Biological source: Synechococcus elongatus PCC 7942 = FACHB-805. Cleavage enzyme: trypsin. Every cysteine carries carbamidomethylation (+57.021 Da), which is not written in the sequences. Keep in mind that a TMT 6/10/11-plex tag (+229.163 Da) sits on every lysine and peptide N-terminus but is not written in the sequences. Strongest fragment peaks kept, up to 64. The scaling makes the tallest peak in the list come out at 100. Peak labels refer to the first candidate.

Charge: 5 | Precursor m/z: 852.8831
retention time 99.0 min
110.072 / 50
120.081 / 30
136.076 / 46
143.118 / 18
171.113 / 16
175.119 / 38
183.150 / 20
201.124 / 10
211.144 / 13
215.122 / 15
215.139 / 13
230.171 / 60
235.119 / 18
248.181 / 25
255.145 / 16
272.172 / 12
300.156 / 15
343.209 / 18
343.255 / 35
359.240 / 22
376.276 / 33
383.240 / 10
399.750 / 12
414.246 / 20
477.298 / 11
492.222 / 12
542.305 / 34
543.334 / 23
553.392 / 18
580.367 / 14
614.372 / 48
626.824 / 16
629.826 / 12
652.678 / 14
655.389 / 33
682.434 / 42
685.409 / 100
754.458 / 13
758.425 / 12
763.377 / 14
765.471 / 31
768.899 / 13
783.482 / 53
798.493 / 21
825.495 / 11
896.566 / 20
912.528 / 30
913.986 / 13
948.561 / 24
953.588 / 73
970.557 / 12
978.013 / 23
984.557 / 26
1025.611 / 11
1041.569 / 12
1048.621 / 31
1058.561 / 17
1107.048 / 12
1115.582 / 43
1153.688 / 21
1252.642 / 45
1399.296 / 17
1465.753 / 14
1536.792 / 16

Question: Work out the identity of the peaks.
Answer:
175.119	y1
272.172	y2
343.209	y3
414.246	y4
542.305	y5
655.389	y6
754.458	y7
825.495	y8
912.528	y9
1025.611	y10
948.561	y16^2
1048.621	y18^2
1153.688	y20^2
1399.296	y24^2
543.334	b3
614.372	b4
685.409	b5
798.493	b6
984.557	b8
913.986	b15^2
978.013	b16^2
1041.569	b25^3
255.145	y2-17
143.118	internal LG-28
171.113	internal LG
183.150	internal PL-28
201.124	internal LS
211.144	internal PL
215.139	internal LT
235.119	internal HP
300.156	internal IAD
492.222	internal PHEQ
110.072	immonium H
230.171	intact tag

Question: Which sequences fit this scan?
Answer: {"ALEAAIADLTQHPHEQPLSLGIKDDILSAVIQAAPR": 0.98}

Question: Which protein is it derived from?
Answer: histidine kinase (Synpcc7942_1014, Q31PH5), residues 231 to 266 (not unique: other genes encoding it, 1).

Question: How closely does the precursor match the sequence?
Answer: From the calculated m/z, 852.8809, an error of +2.5 ppm follows.

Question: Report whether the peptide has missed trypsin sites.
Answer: Cleavage did not occur after K23; the total is 1.

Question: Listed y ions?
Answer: y1, y2, y3, y4, y5, y6, y7, y8, y9, y10, y16, y18, y20 and y24.